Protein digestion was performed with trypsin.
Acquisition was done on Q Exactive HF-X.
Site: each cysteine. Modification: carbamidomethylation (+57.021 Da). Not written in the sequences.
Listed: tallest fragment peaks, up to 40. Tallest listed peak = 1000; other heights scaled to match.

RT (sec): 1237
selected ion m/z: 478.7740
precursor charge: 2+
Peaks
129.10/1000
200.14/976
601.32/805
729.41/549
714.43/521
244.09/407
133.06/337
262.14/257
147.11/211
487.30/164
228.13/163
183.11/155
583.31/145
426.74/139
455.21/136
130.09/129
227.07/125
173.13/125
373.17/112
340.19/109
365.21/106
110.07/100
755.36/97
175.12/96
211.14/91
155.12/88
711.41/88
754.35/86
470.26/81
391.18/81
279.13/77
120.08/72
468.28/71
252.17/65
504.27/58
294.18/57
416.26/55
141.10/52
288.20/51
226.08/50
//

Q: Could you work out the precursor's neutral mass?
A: 955.533 Da, i.e. (m/z − 1.00728) × 2.

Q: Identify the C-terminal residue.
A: Lysine (K).

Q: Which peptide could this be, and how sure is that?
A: NIKPLEDK
Estimated confidence: almost certain

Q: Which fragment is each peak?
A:
* 129.10 = y1-H2O
* 130.09 = y1-NH3
* 147.11 = y1
* 200.14 = a2
* 211.14 = internal-PL
* 228.13 = b2
* 262.14 = y2
* 340.19 = internal-PLE
* 365.21 = y6 2+
* 373.17 = y3-H2O
* 391.18 = y3
* 455.21 = internal-PLED
* 468.28 = internal-KPLE
* 470.26 = prec-NH3 2+
* 504.27 = y4
* 583.31 = y5-H2O
* 601.32 = y5
* 711.41 = y6-H2O
* 729.41 = y6

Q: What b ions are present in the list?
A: b2.

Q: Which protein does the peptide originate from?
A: Co-chaperonin GroES (groES, P9WPE5, Mycobacterium tuberculosis), residues 5 to 12.

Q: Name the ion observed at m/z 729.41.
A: The signal at m/z 729.41 is annotated y6: the last 6 residues (KPLEDK), charge 1+.

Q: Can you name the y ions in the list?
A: y1, y2, y3, y4, y5 and y6.